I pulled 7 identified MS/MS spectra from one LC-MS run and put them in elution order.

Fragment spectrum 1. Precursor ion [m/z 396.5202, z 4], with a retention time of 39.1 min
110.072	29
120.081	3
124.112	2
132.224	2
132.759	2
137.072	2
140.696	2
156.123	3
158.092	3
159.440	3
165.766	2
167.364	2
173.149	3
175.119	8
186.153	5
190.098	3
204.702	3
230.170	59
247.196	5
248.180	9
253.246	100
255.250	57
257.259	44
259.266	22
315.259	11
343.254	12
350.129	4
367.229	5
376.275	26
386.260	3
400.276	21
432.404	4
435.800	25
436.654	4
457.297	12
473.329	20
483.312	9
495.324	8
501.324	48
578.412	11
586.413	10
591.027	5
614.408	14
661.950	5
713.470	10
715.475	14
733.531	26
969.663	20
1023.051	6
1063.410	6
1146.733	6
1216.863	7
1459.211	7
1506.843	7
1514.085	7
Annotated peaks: cleaved tag at 230.170, b3 at 501.324, immonium H at 110.072, y1 at 376.275, y2 at 733.531, y3^2 at 435.800, b2 at 400.276, a3 at 473.329, y4 at 969.663, b4 at 614.408, b1 at 343.254, a1 at 315.259, a4 at 586.413, b5 at 713.470, b3-18 at 483.312
Sequence: (+229.16)-LGTIVHK(+229.16)K(+229.16) (confidence 99%)

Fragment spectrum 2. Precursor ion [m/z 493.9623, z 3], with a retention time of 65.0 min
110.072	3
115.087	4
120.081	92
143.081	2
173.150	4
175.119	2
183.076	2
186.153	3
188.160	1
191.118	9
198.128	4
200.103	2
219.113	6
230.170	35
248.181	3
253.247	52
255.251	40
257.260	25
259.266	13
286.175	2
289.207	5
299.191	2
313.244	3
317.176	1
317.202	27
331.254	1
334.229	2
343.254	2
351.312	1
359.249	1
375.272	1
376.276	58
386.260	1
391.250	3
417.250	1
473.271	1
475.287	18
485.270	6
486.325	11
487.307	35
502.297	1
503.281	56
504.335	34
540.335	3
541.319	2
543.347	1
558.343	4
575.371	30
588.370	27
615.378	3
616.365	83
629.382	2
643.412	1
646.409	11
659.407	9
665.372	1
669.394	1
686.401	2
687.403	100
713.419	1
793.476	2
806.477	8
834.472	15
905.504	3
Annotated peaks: b4 at 687.403, immonium F at 120.081, b3 at 616.365, y1 at 376.276, b2 at 503.281, cleaved tag at 230.170, y2-17 at 487.307, y2 at 504.335, y3 at 575.371, b1 at 317.202, a3 at 588.370, a2 at 475.287, b5 at 834.472, y4 at 646.409, y2-18 at 486.325, internal AF-28 at 191.118, a4 at 659.407, a5 at 806.477, internal AF at 219.113, b2-18 at 485.270, a1 at 289.207, internal AA-28 at 115.087, y3-17 at 558.343, b6 at 905.504, internal AA at 143.081, y4-17 at 629.382, internal AQ at 200.103, y5 at 793.476, y1-17 at 359.249, b4-18 at 669.394
Sequence: (+229.16)-SWLAFAAQK(+229.16) (confidence 99%)

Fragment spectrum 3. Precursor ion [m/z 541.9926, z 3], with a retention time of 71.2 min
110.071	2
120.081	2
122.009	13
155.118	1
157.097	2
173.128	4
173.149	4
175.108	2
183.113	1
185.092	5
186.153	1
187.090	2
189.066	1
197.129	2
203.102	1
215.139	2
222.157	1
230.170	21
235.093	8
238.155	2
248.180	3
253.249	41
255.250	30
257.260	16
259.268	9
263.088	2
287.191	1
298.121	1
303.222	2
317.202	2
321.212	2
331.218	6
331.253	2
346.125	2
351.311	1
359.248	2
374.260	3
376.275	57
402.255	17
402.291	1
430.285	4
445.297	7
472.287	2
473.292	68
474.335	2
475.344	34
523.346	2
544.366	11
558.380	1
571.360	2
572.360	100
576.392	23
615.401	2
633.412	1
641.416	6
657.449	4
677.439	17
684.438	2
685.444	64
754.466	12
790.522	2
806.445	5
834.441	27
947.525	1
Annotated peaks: b4 at 572.360, b3 at 473.292, b5 at 685.444, y1 at 376.275, y2 at 475.344, b6 at 834.441, y3 at 576.392, cleaved tag at 230.170, b2 at 402.255, y4 at 677.439, a4 at 544.366, internal LC[+45.9877]-28 at 235.093, a3 at 445.297, b1 at 331.218, internal TT-18 at 185.092, a6 at 806.445, a5 at 657.449, a2 at 374.260, a1 at 303.222, y5 at 790.522, internal LT-18 at 197.129, internal TT-28 at 175.108, internal LC[+45.9877] at 263.088, internal LT at 215.139, y1-17 at 359.248, internal TT at 203.102, b7 at 947.525, y3-18 at 558.380
Sequence: [+229.1629]-TAAVLC[+45.9877]LTTVK[+229.1629] (confidence 90%)

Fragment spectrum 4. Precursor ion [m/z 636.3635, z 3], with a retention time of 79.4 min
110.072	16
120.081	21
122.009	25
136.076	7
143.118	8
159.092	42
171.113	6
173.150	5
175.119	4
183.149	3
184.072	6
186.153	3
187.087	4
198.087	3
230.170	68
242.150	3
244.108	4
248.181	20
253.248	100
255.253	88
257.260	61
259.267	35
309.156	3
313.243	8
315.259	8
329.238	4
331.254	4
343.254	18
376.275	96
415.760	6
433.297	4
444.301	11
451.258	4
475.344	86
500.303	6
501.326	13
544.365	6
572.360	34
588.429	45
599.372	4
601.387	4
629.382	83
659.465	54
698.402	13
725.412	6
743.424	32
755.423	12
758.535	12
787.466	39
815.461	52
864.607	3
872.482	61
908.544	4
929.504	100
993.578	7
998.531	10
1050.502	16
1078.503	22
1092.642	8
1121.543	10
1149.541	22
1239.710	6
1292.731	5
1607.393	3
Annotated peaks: b8 at 929.504, y1 at 376.275, y2 at 475.344, b5 at 629.382, cleaved tag at 230.170, b7 at 872.482, y4 at 659.465, b6 at 815.461, y3 at 588.429, immonium W at 159.092, a6 at 787.466, b4 at 572.360, b10 at 1149.541, b9 at 1078.503, b1 at 343.254, a9 at 1050.502, b3 at 501.326, y5 at 758.535, b2 at 444.301, a10 at 1121.543, a1 at 315.259, internal AV-28 at 143.118, a4 at 544.365, internal AV at 171.113, a5 at 601.387, internal GW at 244.108, internal AVA at 242.150
Sequence: [+229.1629]-LTGAGWGGC[+45.9877]AVALVK[+229.1629] (confidence 90%)

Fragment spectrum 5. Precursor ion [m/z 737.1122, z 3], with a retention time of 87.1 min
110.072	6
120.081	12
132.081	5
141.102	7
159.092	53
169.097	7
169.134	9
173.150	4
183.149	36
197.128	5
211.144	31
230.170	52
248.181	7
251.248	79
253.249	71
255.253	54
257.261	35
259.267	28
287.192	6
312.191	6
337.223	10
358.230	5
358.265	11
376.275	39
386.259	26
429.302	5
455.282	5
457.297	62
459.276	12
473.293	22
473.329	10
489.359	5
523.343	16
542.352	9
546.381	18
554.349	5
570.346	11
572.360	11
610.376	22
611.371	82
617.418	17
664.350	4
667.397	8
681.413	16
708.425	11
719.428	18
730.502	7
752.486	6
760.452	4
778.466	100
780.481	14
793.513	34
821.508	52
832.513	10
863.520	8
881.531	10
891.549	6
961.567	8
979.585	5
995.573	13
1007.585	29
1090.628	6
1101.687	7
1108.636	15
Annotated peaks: immonium W at 159.092, cleaved tag at 230.170, y1 at 376.275, b2 at 386.259, b3 at 473.293, y3 at 546.381, y4 at 617.418, b6 at 780.481, b8 at 995.573, b4 at 570.346, a2 at 358.265, b7 at 881.531, a4 at 542.352, b7-18 at 863.520, b5 at 667.397, y5 at 730.502, a6 at 752.486, internal PIT at 312.191, b3-18 at 455.282, y2 at 489.359
Sequence: (+229.16)-VGSPPITNIQGWLAGLK(+229.16) (confidence 99%)

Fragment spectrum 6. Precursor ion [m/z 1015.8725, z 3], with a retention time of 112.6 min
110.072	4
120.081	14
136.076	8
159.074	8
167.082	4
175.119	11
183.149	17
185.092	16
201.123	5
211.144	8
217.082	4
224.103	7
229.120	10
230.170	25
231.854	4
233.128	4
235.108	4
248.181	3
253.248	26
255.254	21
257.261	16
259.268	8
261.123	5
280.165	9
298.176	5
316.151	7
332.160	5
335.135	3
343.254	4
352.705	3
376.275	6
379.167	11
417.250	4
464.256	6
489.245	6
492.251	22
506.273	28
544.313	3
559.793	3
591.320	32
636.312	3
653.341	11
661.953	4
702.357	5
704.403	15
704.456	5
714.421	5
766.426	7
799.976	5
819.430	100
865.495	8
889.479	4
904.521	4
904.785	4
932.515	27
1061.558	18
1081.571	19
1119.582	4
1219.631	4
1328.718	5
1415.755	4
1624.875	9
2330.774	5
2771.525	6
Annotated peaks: b5 at 819.430, b3 at 591.320, y4 at 506.273, b6 at 932.515, cleaved tag at 230.170, b2 at 492.251, y9 at 1081.571, b7 at 1061.558, internal PI-28 at 183.149, b4 at 704.403, immonium F at 120.081, y5 at 653.341, y1 at 175.119, b1 at 379.167, internal LD at 229.120, y14 at 1624.875, internal PIS-18 at 280.165, y7 at 865.495, internal PI at 211.144, immonium Y at 136.076, y6 at 766.426, internal VSE at 316.151, a2 at 464.256, y4-17 at 489.245, internal IS at 201.123, internal PY at 261.123, internal PYA at 332.160, internal PIS at 298.176, internal SE at 217.082, b9 at 1219.631, a6 at 904.521, internal SF at 235.108, internal PY-28 at 233.128, internal PISFV at 544.313, y5-17 at 636.312
Sequence: [+229.1629]-C[+45.9877]IVLDIEGTTTPISFVSEVLFPYAR (confidence 90%)

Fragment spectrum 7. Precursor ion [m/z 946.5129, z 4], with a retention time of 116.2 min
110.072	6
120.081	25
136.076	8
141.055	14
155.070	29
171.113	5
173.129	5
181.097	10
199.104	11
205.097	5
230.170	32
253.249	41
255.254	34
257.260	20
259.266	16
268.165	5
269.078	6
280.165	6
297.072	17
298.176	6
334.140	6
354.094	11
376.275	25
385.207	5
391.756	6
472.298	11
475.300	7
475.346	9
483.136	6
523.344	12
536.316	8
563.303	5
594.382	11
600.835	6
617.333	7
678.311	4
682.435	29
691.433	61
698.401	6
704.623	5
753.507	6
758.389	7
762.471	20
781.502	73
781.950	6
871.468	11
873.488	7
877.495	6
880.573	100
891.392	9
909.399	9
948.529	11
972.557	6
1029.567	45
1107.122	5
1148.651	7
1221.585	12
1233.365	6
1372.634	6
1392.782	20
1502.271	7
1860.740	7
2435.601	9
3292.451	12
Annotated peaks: b6 at 880.573, b5 at 781.502, y4 at 691.433, b7 at 1029.567, cleaved tag at 230.170, b4 at 682.435, y1 at 376.275, immonium F at 120.081, y5 at 762.471, internal C[+45.9877]F at 297.072, y2 at 523.344, y7 at 948.529, b2 at 472.298, internal C[+45.9877]FG at 354.094, y3 at 594.382, y9 at 1148.651, internal VPT at 298.176, internal C[+45.9877]FGE at 483.136, internal C[+45.9877]F-28 at 269.078, internal FGE at 334.140, a5 at 753.507, internal VPT-18 at 280.165, y6 at 877.495, internal FG at 205.097, internal GL at 171.113, internal PTVS at 385.207
Sequence: [+229.1629]-ELPLVVC[+45.9877]FGEMLIDFVPTVSGLSLADAPAFK[+229.1629] (confidence 90%)

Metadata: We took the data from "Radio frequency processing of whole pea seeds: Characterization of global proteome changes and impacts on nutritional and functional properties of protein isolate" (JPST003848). Organism of origin: Lathyrus oleraceus subsp. oleraceus. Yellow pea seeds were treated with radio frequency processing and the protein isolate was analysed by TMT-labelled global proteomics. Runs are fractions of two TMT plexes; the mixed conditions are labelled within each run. Peptides were generated by digestion with trypsin. Acquisition instrument: Q Exactive.